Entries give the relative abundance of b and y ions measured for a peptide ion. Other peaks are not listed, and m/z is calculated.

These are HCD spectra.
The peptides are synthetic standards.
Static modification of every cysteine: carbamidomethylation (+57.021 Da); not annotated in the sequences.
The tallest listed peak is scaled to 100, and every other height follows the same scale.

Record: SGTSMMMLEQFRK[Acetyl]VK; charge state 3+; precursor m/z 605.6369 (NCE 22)
- 145.061 | 8 (b2);
- 147.113 | 2 (y1);
- 246.108 | 12 (b3);
- 333.140 | 1 (b4);
- 464.181 | 3 (b5);
- 488.782 | 5 (y7(2+));
- 545.324 | 10 (y8(2+));
- 610.845 | 31 (y9(2+));
- 676.365 | 77 (y10(2+));
- 741.885 | 69 (y11(2+));
- 785.401 | 100 (y12(2+));
- 835.925 | 38 (y13(2+));
- 864.436 | 16 (y14(2+))

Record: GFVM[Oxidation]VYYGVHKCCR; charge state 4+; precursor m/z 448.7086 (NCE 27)
- 175.119 | 7 (y1);
- 205.097 | 13 (b2);
- 304.166 | 9 (b3);
- 360.501 | 3 (y8(3+));
- 380.671 | 28 (y5(2+));
- 414.855 | 2 (y9(3+));
- 430.205 | 7 (y6(2+));
- 433.218 | 3 (b11(3+));
- 451.201 | 19 (b4);
- 458.716 | 41 (y7(2+));
- 495.180 | 11 (y3);
- 496.890 | 6 (y11(3+));
- 529.912 | 9 (y12(3+));
- 540.247 | 100 (y8(2+));
- 550.269 | 15 (b5);
- 621.779 | 53 (y9(2+));
- 623.275 | 14 (y4);
- 649.324 | 2 (b11(2+));
- 671.313 | 46 (y10(2+));
- 713.333 | 11 (b6);
- 744.831 | 14 (y11(2+));
- 760.334 | 10 (y5);
- 916.424 | 3 (y7)

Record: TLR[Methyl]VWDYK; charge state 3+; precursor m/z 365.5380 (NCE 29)
- 147.113 | 50 (y1);
- 193.132 | 3 (b3(2+));
- 215.139 | 7 (b2);
- 310.176 | 100 (y2);
- 385.256 | 14 (b3);
- 425.203 | 14 (y3);
- 440.737 | 9 (y6(2+));
- 484.324 | 7 (b4);
- 497.279 | 23 (y7(2+));
- 611.282 | 5 (y4);
- 710.351 | 7 (y5);
- 785.430 | 2 (b6)

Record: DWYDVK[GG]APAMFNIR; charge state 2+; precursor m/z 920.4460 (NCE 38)
- 175.119 | 14 (y1);
- 288.203 | 4 (y2);
- 302.114 | 57 (b2);
- 402.246 | 4 (y3);
- 465.177 | 6 (b3);
- 549.314 | 7 (y4);
- 580.204 | 14 (b4);
- 680.355 | 7 (y5);
- 751.392 | 4 (y6);
- 848.445 | 100 (y7);
- 919.482 | 79 (y8);
- 1161.620 | 52 (y9);
- 1260.688 | 15 (y10);
- 1375.715 | 19 (y11)

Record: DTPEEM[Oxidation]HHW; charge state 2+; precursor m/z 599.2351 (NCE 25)
- 205.097 | 1 (y1);
- 217.082 | 7 (b2);
- 342.156 | 2 (y2);
- 479.215 | 1 (y3);
- 491.198 | 100 (y7(2+));
- 541.722 | 7 (y8(2+));
- 626.250 | 2 (y4);
- 755.293 | 3 (y5);
- 884.336 | 2 (y6);
- 981.388 | 12 (y7)

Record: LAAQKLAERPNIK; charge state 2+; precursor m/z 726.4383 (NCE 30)
- 185.128 | 34 (b2);
- 256.166 | 12 (b3);
- 384.224 | 22 (b4);
- 471.293 | 31 (y4);
- 512.319 | 19 (b5);
- 534.830 | 12 (y9(2+));
- 596.844 | 16 (b11(2+));
- 598.859 | 19 (y10(2+));
- 625.403 | 24 (b6);
- 627.394 | 21 (y5);
- 634.378 | 55 (y11(2+));
- 653.385 | 19 (b12(2+));
- 669.896 | 26 (y12(2+));
- 696.440 | 12 (b7);
- 756.436 | 19 (y6);
- 825.483 | 7 (b8);
- 827.473 | 81 (y7);
- 940.557 | 100 (y8);
- 981.584 | 12 (b9);
- 1068.652 | 50 (y9);
- 1196.711 | 9 (y10)

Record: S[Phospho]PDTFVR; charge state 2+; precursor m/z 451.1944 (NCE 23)
- 175.119 | 14 (y1);
- 265.058 | 5 (b2);
- 274.187 | 12 (y2);
- 367.695 | 70 (y6(2+));
- 380.085 | 2 (b3);
- 421.256 | 30 (y3);
- 481.133 | 2 (b4);
- 522.303 | 100 (y4);
- 637.330 | 42 (y5);
- 734.383 | 25 (y6)

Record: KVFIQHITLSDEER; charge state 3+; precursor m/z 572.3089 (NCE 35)
- 175.119 | 28 (y1);
- 228.171 | 7 (b2);
- 304.162 | 32 (y2);
- 375.239 | 2 (b3);
- 377.224 | 26 (b6(2+));
- 433.204 | 29 (y3);
- 433.766 | 3 (b7(2+));
- 484.290 | 4 (b8(2+));
- 488.323 | 4 (b4);
- 548.231 | 8 (y4);
- 550.273 | 18 (y9(2+));
- 614.302 | 4 (y10(2+));
- 616.382 | 14 (b5);
- 635.263 | 33 (y5);
- 670.844 | 4 (y11(2+));
- 744.378 | 17 (y12(2+));
- 748.347 | 31 (y6);
- 753.441 | 23 (b6);
- 793.912 | 7 (y13(2+));
- 849.395 | 100 (y7);
- 962.479 | 30 (y8);
- 1099.538 | 17 (y9);
- 1227.596 | 4 (y10)

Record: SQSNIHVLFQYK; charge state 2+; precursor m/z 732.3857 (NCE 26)
- 147.113 | 23 (y1);
- 216.098 | 55 (b2);
- 303.130 | 11 (b3);
- 310.176 | 48 (y2);
- 417.173 | 18 (b4);
- 438.235 | 20 (y3);
- 440.238 | 2 (b8(2+));
- 467.761 | 8 (y7(2+));
- 513.772 | 2 (b9(2+));
- 524.303 | 4 (y8(2+));
- 530.257 | 30 (b5);
- 577.801 | 11 (b10(2+));
- 581.324 | 14 (y9(2+));
- 585.303 | 41 (y4);
- 624.840 | 87 (y10(2+));
- 659.333 | 3 (b11(2+));
- 667.316 | 34 (b6);
- 688.870 | 8 (y11(2+));
- 698.387 | 57 (y5);
- 766.384 | 44 (b7);
- 797.456 | 44 (y6);
- 879.468 | 32 (b8);
- 934.515 | 100 (y7);
- 1026.537 | 24 (b9);
- 1047.599 | 19 (y8);
- 1154.595 | 31 (b10);
- 1161.641 | 14 (y9);
- 1248.674 | 47 (y10);
- 1317.659 | 16 (b11)